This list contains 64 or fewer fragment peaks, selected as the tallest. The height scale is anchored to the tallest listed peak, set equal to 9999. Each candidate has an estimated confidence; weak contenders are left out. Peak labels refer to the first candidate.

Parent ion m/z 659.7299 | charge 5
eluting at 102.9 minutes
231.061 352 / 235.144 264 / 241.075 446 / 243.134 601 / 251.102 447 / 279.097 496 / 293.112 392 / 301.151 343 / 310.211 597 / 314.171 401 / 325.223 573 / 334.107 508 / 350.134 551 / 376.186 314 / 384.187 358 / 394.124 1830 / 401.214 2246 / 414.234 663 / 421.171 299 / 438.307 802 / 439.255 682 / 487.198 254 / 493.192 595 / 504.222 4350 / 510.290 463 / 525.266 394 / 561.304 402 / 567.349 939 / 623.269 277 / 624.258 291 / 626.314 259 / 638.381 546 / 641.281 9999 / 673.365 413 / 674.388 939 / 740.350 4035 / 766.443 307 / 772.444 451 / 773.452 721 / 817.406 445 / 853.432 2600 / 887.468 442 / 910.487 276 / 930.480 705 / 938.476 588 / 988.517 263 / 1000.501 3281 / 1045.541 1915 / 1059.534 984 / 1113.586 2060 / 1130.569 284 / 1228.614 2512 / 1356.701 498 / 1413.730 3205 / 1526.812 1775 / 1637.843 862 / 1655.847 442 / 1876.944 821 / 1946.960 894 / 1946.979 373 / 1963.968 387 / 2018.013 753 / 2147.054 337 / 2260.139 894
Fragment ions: 231.06 is int(DD), 241.08 is int(HC), 243.13 is int(LE), 251.10 is int(DY-CO), 279.10 is int(DY), 293.11 is int(YE), 301.15 is int(GKD), 310.21 is int(PVL), 314.17 is int(LEA), 325.22 is int(VKP), 334.11 is b3, 350.13 is int(GYE), 376.19 is int(DIF), 384.19 is y3-NH3, 394.12 is int(DDY), 401.21 is y3, 414.23 is int(IGKD), 421.17 is int(AGYE), 438.31 is int(KPVL), 439.26 is int(PVLE), 487.20 is y4-NH3, 493.19 is int(DDYV), 504.22 is y4, 510.29 is int(PVLEA), 623.27 is y5-H2O, 624.26 is y5-NH3, 641.28 is y5, 740.35 is y6, 853.43 is y7, 938.48 is y16²⁺, 1000.50 is y8, 1113.59 is y9, 1130.57 is y20²⁺, 1228.61 is y10, 1356.70 is y11, 1413.73 is y12, 1526.81 is y13, 1637.84 is y14-H2O, 1655.85 is y14, 1946.98 is y17, 2018.01 is y18, 2147.05 is y19, 2260.14 is y20
Putative peptide: SMDDYVKPVLEAAGYEIGKDIFLVHCPER
Match confidence: 99%
Mods: none
Calculated monoisotopic mass: 3293.6101 Da
Bonds covered: 18 of 28
Protein: Nucleotide sugar dehydrogenase family protein (BG04_3410, A0A0B6ADF6)
Protein positions: 124-152
Species: Priestia megaterium
Neutral mass: 3293.613 Da
Residues the ladder does not order: S1-D3, D4-V9, G14-Y15, P27-R29

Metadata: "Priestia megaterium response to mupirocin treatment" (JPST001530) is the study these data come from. This sample is of Priestia megaterium NBRC 15308 = ATCC 14581 origin. Sample details: strain: NBRC 15308 (ATCC 14581). The proteins had been digested by trypsin. Data were collected on Q Exactive.